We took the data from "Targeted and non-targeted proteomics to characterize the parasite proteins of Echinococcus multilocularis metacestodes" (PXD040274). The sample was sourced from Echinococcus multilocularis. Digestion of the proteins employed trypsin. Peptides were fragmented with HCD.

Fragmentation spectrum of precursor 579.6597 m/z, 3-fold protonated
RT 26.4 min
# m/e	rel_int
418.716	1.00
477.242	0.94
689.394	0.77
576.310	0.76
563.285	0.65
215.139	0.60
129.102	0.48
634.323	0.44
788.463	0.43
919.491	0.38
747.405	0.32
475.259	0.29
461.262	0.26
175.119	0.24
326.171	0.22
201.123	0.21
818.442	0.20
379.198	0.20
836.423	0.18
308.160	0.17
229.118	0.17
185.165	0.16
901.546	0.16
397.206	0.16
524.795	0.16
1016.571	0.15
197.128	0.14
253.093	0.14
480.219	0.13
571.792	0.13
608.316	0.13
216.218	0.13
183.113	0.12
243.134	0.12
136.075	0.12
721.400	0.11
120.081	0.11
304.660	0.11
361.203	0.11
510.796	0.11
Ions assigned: y1 +R = 175.119, y5 = 477.242, y6 +V = 576.310, y7 +L = 689.394, y8 +V = 788.463, y9 +I = 901.546, y10 +D = 1016.571, b2 +LD = 229.118, b7 = 721.400, b7++ = 361.203, b8 +D = 836.423, b8++ = 418.716, b9++ +I = 475.259, b10++ +V = 524.795, b4-NH3 = 397.206, a2 = 201.123, int(HD) = 253.093
Candidate: LDKGAVHDIVLVGGSTR
Assignment confidence: almost certain, 99%
Mods: none; Formula: C75H129N23O24; Calculated monoisotopic mass: 1735.9581 Da; Error: -0.5 ppm; Share of listed intensity explained: 52%; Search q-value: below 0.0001; Protein: Heat shock 70 kDa protein 4 (EmuJ_001085400, A0A068YEZ5); Protein positions: 327-343; Species: Echinococcus multilocularis; Precursor neutral mass: 1735.957 Da; Order not fixed by the main ion series: L1-D2, K3-H7, G13-T16